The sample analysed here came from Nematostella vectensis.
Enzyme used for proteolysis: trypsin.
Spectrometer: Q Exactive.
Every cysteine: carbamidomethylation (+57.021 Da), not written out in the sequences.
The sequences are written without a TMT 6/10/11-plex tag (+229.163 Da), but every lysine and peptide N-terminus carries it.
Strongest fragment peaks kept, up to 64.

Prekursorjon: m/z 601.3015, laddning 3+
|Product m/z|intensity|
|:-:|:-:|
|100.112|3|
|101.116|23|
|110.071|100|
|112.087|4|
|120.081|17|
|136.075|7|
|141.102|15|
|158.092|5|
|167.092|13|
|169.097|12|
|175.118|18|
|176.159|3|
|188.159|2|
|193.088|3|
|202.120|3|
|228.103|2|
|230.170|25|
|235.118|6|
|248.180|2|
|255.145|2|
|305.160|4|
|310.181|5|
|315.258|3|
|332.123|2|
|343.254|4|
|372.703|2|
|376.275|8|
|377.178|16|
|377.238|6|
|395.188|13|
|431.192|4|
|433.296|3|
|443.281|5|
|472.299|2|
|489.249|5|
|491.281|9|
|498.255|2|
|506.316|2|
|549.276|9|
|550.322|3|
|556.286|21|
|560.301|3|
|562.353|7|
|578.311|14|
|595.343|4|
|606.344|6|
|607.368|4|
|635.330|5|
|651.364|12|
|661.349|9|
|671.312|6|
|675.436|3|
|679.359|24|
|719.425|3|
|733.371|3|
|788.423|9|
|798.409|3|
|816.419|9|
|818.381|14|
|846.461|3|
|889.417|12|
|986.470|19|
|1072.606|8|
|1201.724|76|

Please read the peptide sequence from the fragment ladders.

The precursor ion at m/z 601.3015 carries charge 3+, so its neutral mass is 1800.883 Da.

From a start of water plus a proton (19.018), the y ions read from the C-terminal end:
y1 175.118: +156.100 = R
y? 556.286: +381.168 = residues left unassigned
y? 671.312: +115.026 = D
y? 818.381: +147.069 = F
y? 889.417: +71.036 = A
y? 986.470: +97.053 = P
What is left from the last y ion to MH+: 815.42 = residues left unassigned

b ions read from the N-terminal end; the starting point is a proton (1.007):
b1 377.238: +376.231 = F with the terminal +229.16
b2 491.281: +114.043 = N
b3 578.311: +87.030 = S
b4 679.359: +101.048 = T
b5 816.419: +137.060 = H

The steps fix FNSTHPAFD[gap 381.168]R, where a mass stands for residues that they leave open.

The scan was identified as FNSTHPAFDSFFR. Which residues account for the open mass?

SFF weighs 381.169, for the gap of 381.168.
The whole peptide comes to 1800.879 Da, against 1800.883 measured.

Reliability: 0.99
Assigned peaks:
110.071: immonium H
112.087: immonium R-NH3
120.081: immonium F
141.102: internal PA-CO
158.092: y1-NH3
169.097: internal PA
175.118: y1
230.170: cleaved tag
235.118: internal HP
305.160: y2-NH3
377.238: b1
431.192: internal PAFD
491.281: b2
550.322: a3
556.286: y4
560.301: b3-H2O
578.311: b3
651.364: a4
661.349: b4-H2O
671.312: y5
679.359: b4
788.423: a5
798.409: b5-H2O
816.419: b5
818.381: y6
889.417: y7
986.470: y8